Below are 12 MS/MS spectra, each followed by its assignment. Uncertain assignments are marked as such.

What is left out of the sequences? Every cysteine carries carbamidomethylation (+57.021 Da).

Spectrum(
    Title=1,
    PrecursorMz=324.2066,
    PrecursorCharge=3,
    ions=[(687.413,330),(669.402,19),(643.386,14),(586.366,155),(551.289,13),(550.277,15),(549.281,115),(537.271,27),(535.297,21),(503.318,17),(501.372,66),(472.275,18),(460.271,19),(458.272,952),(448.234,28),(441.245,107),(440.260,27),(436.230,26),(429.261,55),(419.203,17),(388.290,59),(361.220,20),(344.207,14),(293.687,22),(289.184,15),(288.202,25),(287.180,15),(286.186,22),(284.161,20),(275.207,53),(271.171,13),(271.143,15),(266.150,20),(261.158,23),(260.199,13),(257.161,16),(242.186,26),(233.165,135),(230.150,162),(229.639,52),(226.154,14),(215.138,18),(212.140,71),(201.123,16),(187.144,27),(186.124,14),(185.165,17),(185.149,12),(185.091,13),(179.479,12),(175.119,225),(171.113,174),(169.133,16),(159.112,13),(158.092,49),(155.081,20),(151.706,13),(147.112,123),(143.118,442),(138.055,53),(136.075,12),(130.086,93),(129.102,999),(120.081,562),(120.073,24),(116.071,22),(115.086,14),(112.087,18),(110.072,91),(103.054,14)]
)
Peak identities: Imm-R-NH3 112.087, a2 143.118, y1-NH3 158.092, b2 171.113, y1 175.119, int. PS 185.091, int. IT-CO 187.144, int. TK-H2O 212.140, int. IT 215.138, int. KP 226.154, y4++ 229.639, int. TK 230.150, y2-NH3 257.161, int. PSV-H2O 266.150, int. PSV 284.161, y5++ 293.687, y6++ 344.207, y3 361.220, y8++ 429.261, y4-H2O 440.260, y4-NH3 441.245, y4 458.272, y5 586.366, y6-H2O 669.402, y6 687.413
Proposed peptide: LGITKPSVR
Conf.: very high, 99%
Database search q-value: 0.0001

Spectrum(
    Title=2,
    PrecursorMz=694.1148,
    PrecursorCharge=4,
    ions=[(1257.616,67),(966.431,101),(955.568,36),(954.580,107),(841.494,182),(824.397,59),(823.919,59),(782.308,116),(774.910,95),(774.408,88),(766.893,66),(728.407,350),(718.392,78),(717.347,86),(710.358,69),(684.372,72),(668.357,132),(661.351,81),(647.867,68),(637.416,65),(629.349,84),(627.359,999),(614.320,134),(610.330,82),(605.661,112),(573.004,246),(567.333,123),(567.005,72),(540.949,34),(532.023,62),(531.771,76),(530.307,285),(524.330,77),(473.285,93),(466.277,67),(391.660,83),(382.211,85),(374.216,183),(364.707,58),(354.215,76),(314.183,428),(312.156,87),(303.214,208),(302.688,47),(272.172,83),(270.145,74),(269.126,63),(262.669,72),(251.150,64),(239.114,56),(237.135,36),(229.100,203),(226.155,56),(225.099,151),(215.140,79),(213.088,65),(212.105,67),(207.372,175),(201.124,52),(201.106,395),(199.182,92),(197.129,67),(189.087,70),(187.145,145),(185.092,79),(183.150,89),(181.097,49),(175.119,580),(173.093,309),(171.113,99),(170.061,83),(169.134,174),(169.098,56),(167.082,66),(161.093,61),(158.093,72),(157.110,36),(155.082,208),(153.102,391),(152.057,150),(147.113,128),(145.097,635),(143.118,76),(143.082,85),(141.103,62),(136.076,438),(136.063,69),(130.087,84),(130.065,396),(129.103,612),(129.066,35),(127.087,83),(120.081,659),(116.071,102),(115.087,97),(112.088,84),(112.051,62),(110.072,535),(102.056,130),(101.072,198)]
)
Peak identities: Imm-H 110.072, Imm-R-NH3 112.088, a2 145.097, b2-H2O 155.082, y1-H2O 157.110, y1-NH3 158.093, b2 173.093, y1 175.119, int. PNG 269.126, b3 270.145, y7++ 314.183, y8++ 364.707, y4 374.216, int. PNGI 382.211, y5 473.285, y6 530.307, y18+++ 610.330, y7 627.359, y8 728.407, y9 841.494, y10 954.580
Proposed peptide: TAPMPGPHRS[Phospho]PTKPNGILLTPGVGAAR
Conf.: moderate, 65%
Lower-ranked matches: TAPMPGPHRSPT[Phospho]KPNGILLTPGVGAAR (very low, 20%)
The fragments leave the site open.

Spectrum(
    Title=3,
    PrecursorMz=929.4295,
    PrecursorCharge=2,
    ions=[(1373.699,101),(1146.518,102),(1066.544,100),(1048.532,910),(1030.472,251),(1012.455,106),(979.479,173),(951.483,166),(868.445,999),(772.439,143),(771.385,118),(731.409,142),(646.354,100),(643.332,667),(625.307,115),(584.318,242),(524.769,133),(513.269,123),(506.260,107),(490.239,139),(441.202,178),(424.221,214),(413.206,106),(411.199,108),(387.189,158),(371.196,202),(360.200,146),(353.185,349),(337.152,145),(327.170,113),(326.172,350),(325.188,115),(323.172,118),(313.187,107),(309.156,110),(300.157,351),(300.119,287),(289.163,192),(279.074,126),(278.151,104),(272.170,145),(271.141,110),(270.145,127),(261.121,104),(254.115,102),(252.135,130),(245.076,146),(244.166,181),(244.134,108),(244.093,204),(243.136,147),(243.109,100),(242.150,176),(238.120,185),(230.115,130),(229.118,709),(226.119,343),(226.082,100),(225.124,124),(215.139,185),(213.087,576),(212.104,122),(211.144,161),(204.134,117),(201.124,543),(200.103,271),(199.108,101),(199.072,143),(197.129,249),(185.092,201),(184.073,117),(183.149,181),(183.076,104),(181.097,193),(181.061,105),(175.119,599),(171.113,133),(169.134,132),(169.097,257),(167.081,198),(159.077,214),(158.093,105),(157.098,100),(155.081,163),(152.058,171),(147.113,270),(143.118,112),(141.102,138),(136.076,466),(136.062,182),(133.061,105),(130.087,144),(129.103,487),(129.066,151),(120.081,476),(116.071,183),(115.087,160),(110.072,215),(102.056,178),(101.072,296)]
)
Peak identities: y1-NH3 158.093, y1 175.119, a2 201.124, int. PGA 226.119, b2 229.118, y3 289.163, int. SPD 300.119, b3 300.157, int. PGAP 323.172, int. PDL 326.172, y4 360.200, b4 387.189, int. SPDL 413.206, y11-H3PO4++ 524.769, y6 643.332, y8 771.385, y9 868.445, y10-H3PO4 951.483, y11-H3PO4 1048.532, y11 1146.518, y14-H3PO4 1373.699
Proposed peptide: DLASPDLPT[Phospho]PGAPWAGGR
Conf.: very high, 99%
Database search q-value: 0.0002

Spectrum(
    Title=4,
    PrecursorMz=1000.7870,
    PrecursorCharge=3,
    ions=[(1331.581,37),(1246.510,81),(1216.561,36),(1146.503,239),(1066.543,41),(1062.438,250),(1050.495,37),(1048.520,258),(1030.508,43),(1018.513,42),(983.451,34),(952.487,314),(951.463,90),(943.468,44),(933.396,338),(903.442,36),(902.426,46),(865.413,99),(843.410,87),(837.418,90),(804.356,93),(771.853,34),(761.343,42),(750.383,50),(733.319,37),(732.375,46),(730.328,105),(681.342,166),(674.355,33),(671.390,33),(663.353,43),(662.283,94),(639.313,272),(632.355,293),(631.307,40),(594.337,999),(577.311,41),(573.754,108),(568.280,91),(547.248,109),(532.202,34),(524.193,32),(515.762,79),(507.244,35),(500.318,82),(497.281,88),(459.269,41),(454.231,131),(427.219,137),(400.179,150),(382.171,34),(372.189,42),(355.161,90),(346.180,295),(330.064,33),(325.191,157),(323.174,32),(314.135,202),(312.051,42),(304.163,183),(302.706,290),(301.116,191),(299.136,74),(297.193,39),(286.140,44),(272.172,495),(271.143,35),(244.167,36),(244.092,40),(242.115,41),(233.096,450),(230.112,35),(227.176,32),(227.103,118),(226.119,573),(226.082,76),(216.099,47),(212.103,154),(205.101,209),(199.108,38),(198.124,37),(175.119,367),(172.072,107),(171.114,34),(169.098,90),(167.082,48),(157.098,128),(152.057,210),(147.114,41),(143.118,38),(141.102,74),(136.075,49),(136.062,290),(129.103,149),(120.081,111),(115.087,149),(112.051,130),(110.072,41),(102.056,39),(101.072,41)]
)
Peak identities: Imm-Q 101.072, Imm-E 102.056, y1 175.119, a2 205.101, b2 233.096, y2 272.172, int. PNS 299.136, int. PPQ 323.174, b3 346.180, int. EPQ 355.161, int. EPQV 454.231, b4 459.269, y4 497.281, y10++ 573.754, y5-NH3 577.311, y5 594.337, int. PQVENA 639.313, y6-H3PO4 663.353, b6 674.355, y7-H3PO4 750.383, y6 761.343, y8-H3PO4 837.418, y9-H3PO4 951.463, y10-H3PO4 1048.520, y10 1146.503, b11 1216.561, y12 1331.581
Proposed peptide: TMILTNSNDPEPQVENAPNSSS[Phospho]PPQPR
Conf.: very high, 98%
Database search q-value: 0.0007

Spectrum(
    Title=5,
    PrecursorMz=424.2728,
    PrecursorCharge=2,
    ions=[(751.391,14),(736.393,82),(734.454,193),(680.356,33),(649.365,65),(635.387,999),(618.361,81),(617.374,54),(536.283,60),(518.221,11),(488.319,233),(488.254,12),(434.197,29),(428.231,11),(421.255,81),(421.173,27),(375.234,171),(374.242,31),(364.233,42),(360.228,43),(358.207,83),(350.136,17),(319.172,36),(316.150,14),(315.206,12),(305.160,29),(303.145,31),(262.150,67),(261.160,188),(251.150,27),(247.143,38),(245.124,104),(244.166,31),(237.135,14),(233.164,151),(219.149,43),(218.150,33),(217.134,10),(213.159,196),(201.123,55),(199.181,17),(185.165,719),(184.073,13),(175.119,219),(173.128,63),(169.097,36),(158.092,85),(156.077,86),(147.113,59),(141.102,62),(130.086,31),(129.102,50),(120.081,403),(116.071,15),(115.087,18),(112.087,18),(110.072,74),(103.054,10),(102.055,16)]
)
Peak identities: Imm-R-NH3 112.087, Imm-F 120.081, y1-NH3 158.092, int. LS-CO 173.128, y1 175.119, a2 185.165, int. LS 201.123, b2 213.159, int. VF-CO 219.149, int. FL-CO 233.164, y2-NH3 245.124, int. VF 247.143, int. FL 261.160, y2 262.150, y3-NH3 358.207, b3 360.228, int. FLL 374.242, y3 375.234, y4 488.319, y5-H2O 617.374, y5-NH3 618.361, y5 635.387, y6 734.454
Proposed peptide: IVFLLSR
Conf.: very high, 99%
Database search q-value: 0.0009

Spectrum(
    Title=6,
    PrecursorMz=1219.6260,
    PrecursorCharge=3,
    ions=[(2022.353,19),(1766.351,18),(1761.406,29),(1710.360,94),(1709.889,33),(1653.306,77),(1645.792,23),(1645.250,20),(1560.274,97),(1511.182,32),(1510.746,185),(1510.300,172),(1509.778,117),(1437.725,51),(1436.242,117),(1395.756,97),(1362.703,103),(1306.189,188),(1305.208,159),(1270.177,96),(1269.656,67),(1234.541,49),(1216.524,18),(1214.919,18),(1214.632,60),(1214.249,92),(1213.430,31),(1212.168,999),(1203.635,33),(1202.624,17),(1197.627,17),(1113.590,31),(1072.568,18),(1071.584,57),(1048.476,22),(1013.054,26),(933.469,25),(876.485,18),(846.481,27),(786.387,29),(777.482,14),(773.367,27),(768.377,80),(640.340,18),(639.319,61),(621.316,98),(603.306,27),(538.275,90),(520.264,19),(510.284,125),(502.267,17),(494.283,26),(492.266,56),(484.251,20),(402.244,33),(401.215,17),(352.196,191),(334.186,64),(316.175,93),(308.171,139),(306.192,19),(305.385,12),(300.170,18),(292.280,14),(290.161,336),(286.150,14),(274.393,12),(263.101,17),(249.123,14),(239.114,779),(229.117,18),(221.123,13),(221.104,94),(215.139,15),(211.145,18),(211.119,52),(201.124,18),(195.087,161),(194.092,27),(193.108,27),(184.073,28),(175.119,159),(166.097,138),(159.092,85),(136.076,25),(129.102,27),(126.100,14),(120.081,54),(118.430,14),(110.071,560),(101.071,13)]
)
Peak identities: Imm-Q 101.071, Imm-H 110.071, Imm-F 120.081, Imm-Y 136.076, Imm-W 159.092, y1 175.119, int. SI 201.124, a2 211.119, int. PL 211.145, int. TL 215.139, b2-H2O 221.104, b2 239.114, int. TF 249.123, int. FD 263.101, y2-NH3 286.150, int. LW 300.170, b3-H2O 334.186, b3 352.196, int. TLW 401.215, y3 402.244, int. TLWT 502.267, b4-H2O 520.264, b4 538.275, b5-H2O 621.316, b5 639.319, b6-H2O 768.377, b6 786.387, y7 846.481, y15++ 876.485, b7 933.469, y18++ 1013.054, b8 1048.476, y9 1071.584, y22-NH3++ 1203.635, y22++ 1212.168, b10-H2O 1216.524, b10 1234.541, y23++ 1269.656, y24++ 1305.208, y25++ 1362.703, y12 1395.756, y26++ 1436.242, y27++ 1509.778, y28++ 1560.274, y30++ 1709.889
Proposed peptide: HTLWTFFDADPTSIAMASLRPLNPQPLAYVQR
Conf.: very high, 99%
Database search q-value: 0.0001

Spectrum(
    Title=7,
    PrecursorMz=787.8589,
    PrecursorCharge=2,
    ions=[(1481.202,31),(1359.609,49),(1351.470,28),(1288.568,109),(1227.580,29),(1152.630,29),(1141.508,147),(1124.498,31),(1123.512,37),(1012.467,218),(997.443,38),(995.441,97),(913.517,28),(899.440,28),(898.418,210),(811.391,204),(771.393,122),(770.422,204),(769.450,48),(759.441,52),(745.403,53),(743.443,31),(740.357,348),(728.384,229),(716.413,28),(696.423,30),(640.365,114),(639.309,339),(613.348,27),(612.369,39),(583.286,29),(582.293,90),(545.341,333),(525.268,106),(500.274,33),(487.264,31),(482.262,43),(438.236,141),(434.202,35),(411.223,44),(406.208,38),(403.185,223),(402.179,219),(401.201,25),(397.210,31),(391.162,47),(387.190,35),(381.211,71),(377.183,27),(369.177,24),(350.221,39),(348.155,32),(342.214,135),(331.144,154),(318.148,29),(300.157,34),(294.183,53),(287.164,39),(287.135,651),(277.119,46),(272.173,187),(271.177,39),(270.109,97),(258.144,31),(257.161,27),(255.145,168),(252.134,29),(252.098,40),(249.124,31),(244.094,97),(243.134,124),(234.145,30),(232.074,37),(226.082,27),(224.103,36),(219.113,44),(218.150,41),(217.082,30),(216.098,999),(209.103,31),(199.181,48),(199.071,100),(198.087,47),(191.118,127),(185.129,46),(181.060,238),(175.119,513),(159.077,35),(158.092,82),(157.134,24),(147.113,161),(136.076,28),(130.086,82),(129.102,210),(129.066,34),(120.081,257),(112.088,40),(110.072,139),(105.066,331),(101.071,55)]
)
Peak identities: Imm-Q 101.071, Imm-F 120.081, y1-H2O 129.102, y1-NH3 130.086, y1 147.113, int. SA 159.077, int. AF-CO 191.118, b2-H2O 198.087, b2-NH3 199.071, b2 216.098, int. AF 219.113, int. EN-H2O 226.082, int. EN 244.094, int. FE-CO 249.124, b3-NH3 270.109, int. FE 277.119, b3 287.135, y2 294.183, int. AFE 348.155, y3 381.211, int. FEN 391.162, y9++ 406.208, b4 434.202, y4 438.236, y5 525.268, y6 582.293, y7 639.309, y8 740.357, y9 811.391, y10 898.418, y11-NH3 995.441, y11 1012.467, y12-H2O 1123.512, y12-NH3 1124.498, y12 1141.508, y13 1288.568, y14 1359.609
Proposed peptide: SQAFENSATGGSGSFK
Conf.: very high, 99%
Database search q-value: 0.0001

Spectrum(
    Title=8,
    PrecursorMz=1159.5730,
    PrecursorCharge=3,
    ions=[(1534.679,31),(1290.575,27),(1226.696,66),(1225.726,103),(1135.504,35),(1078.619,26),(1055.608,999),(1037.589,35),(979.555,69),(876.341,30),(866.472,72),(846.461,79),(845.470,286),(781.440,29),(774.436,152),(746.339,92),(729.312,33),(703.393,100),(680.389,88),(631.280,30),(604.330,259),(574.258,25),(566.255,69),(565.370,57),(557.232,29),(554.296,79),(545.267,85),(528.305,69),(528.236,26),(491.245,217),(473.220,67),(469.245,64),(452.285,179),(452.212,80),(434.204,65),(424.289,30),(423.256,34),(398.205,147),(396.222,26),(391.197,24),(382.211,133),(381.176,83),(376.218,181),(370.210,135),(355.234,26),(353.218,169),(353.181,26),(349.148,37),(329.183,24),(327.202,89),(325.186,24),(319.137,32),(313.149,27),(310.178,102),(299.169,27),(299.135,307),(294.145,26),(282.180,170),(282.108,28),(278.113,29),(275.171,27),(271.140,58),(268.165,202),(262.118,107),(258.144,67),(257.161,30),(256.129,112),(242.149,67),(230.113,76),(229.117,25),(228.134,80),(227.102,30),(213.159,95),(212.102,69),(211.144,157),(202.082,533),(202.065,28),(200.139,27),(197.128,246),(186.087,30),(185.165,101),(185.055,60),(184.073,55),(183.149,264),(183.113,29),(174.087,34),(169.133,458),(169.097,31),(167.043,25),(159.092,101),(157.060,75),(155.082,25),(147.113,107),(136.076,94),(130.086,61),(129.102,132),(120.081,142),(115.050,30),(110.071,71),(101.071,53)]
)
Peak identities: Imm-Q 101.071, Imm-H 110.071, Imm-F 120.081, y1-H2O 129.102, y1-NH3 130.086, Imm-Y 136.076, y1 147.113, a2 185.165, b2 213.159, y2 310.178, b3 327.202, y3 423.256, y4 554.296, y7 866.472, y8 979.555, y9 1078.619
Proposed peptide: LVNLGCATGHSSFVMSCSFTNQVLAQIMLYK
Conf.: high, 90%
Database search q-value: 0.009
Likely also present: SNPVANYLCSTHFWGPASNFGIPIAAVLDTQK, charge 3, m/z 1159.24; its peaks: b2 202.082, y2 275.171, b3 299.135, y3 376.218, y4 491.245, y6 703.393, b7 746.339, y8 845.470

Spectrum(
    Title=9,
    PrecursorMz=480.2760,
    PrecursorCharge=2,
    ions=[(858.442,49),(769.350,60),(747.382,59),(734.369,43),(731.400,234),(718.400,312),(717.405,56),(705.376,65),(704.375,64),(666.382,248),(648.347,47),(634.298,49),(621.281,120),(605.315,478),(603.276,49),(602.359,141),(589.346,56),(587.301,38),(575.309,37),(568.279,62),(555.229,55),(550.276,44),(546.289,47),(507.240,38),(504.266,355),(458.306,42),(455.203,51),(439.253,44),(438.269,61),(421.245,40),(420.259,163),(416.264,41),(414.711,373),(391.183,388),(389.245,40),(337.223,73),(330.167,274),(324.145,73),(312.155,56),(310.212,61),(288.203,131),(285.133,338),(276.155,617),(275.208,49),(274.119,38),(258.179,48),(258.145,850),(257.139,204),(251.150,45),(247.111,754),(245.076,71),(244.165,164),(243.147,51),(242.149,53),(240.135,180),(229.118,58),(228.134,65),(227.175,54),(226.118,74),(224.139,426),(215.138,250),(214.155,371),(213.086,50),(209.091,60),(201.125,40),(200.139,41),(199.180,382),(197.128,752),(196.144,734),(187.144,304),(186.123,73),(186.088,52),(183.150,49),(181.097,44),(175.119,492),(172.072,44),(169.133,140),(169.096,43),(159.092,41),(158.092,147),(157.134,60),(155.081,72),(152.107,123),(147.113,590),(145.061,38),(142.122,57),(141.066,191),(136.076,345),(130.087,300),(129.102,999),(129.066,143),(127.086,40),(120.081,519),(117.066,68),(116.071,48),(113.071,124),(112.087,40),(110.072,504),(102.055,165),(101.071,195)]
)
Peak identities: a1 101.071, Imm-E 102.055, y1-H2O 129.102, y1-NH3 130.087, y1 147.113, a2 214.155, b2-H2O 224.139, b2 242.149, y2-H2O 258.145, y2 276.155, int. TLD-H2O 312.155, int. TLD 330.167, b3-H2O 337.223, y3 391.183, b4-H2O 438.269, b4-NH3 439.253, y4 504.266, y5-H2O 587.301, y5 605.315, b6-H2O 666.382, y6 718.400
Proposed peptide: QLLTLDEK
Conf.: very high, 99%
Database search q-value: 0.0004

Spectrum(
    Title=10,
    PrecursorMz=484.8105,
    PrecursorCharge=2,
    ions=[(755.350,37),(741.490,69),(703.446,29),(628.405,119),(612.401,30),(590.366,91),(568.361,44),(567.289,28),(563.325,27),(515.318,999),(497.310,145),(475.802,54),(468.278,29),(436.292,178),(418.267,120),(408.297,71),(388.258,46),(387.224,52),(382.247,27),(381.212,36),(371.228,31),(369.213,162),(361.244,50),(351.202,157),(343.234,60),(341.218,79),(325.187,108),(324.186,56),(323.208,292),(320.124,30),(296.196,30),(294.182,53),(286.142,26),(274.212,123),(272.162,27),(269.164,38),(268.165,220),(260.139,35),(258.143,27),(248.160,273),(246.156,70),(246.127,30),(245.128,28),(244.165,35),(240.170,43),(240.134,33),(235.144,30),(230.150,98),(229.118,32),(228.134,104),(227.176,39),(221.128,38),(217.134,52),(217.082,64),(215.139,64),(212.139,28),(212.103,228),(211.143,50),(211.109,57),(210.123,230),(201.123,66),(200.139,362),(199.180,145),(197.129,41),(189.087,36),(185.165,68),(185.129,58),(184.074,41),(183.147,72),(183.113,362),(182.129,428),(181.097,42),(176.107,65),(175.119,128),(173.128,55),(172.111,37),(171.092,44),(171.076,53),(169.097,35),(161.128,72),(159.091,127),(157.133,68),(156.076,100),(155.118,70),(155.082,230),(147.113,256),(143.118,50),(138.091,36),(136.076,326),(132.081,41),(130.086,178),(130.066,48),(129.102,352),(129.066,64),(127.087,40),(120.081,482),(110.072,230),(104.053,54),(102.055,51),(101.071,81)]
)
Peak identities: a1 101.071, y1-H2O 129.102, y1-NH3 130.086, y1 147.113, a2 200.139, y4-NH3++ 201.123, b2-H2O 210.123, b2-NH3 211.109, b2 228.134, y2-H2O 230.150, y2 248.160, int. IPG 268.165, int. GLT 272.162, b3-H2O 323.208, b3 341.218, y3-H2O 343.234, y3 361.244, int. PGLT 369.213, y4 418.267, b4-H2O 436.292, precursor-H2O++ 475.802, y5-H2O 497.310, y5 515.318, b6-H2O 590.366, y6 628.405, b7-H2O 703.446, y7 741.490
Proposed peptide: QVLIPGLTK
Conf.: very high, 99%
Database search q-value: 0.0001

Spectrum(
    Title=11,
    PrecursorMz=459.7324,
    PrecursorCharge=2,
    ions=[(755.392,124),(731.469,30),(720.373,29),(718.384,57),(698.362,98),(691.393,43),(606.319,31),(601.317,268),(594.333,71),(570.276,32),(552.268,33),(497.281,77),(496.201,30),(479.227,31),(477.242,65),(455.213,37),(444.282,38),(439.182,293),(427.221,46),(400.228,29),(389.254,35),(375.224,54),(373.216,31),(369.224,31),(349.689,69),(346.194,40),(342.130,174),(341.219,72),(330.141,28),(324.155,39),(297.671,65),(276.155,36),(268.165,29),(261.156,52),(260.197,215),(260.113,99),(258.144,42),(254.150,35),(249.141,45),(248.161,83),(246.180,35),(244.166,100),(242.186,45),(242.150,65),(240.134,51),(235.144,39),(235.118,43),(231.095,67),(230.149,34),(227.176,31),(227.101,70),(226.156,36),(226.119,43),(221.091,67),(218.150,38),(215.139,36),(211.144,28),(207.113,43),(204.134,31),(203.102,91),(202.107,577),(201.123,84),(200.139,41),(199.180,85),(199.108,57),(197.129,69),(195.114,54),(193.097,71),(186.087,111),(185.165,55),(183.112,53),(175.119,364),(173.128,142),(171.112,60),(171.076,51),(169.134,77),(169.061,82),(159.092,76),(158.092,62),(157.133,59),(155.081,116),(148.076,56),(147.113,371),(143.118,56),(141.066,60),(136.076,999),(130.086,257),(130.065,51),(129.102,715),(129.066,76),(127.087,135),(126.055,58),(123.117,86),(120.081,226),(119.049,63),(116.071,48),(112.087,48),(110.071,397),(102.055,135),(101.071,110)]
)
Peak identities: Imm-E 102.055, y1-H2O 129.102, y1-NH3 130.086, Imm-Y 136.076, y1 147.113, a2 193.097, b2 221.091, y2-H2O 242.186, y2 260.197, int. PPE 324.155, int. PED 342.130, y6++ 349.689, y3 375.224, int. PPED 439.182, int. PEDL 455.213, int. PPEDL 552.268, y5 601.317, y6 698.362, y7 755.392
Proposed peptide: YGPPEDLK
Conf.: very high, 99%
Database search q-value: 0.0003

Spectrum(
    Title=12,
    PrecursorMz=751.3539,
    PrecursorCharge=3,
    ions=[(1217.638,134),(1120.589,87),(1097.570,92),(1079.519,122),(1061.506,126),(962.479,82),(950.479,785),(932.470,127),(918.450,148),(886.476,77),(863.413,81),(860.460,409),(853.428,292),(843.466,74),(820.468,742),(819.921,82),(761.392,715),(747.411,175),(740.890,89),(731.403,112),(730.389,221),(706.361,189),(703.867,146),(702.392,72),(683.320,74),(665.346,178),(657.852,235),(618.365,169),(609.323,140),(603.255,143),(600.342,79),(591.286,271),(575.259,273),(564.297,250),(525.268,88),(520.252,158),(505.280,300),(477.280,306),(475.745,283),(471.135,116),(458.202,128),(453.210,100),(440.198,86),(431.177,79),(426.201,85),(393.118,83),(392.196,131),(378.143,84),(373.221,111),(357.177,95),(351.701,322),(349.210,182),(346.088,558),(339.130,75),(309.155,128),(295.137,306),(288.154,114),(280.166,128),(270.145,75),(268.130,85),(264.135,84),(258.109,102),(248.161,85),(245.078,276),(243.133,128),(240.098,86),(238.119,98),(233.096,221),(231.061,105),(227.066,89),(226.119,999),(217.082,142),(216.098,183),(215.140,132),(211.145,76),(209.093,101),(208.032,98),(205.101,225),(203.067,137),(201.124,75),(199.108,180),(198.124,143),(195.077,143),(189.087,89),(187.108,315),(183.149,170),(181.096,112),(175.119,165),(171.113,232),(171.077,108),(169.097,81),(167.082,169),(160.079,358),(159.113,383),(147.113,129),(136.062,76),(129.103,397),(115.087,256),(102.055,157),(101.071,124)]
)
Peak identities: Imm-Q 101.071, Imm-E 102.055, y1-H2O 129.103, y1 147.113, a2 205.101, b2 233.096, y2 248.161, y3 349.210, b4-H2O 440.198, b4 458.202, y9++ 475.745, y5 564.297, y6 665.346, b7 683.320, y8 853.428, y9-H2O 932.470, y9 950.479, b10-H3PO4 962.479, y10-H2O 1061.506, y10 1079.519
Proposed peptide: MTPQPGAS[Phospho]PIIEPTSTSQTTK
Conf.: very high, 99%
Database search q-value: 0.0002

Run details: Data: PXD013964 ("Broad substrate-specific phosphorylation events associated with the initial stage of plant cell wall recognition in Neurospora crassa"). Sample source (organism): Neurospora crassa. The proteins underwent trypsin digestion. The measurements were made on Q Exactive.